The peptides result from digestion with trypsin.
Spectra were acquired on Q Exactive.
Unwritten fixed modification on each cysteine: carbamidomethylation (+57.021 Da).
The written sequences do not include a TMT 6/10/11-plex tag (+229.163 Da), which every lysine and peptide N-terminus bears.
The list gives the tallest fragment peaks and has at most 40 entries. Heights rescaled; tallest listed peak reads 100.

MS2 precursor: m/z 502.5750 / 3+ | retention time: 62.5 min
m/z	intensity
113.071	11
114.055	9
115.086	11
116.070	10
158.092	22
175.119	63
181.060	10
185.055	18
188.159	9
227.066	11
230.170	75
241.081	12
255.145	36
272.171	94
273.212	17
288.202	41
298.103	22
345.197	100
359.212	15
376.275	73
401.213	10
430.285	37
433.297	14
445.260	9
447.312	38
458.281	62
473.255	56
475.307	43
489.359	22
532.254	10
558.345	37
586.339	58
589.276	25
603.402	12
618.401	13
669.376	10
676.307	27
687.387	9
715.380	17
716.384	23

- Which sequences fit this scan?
  1. DIQEDSGMEPR	firm, 99%

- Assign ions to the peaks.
  158.092 → y1-NH3
175.119 → y1
230.170 → whole tag
255.145 → y2-NH3
272.171 → y2
345.197 → b1
401.213 → y3
430.285 → a2
458.281 → b2
532.254 → y4
558.345 → a3
586.339 → b3
589.276 → y5
676.307 → y6
687.387 → a4
715.380 → b4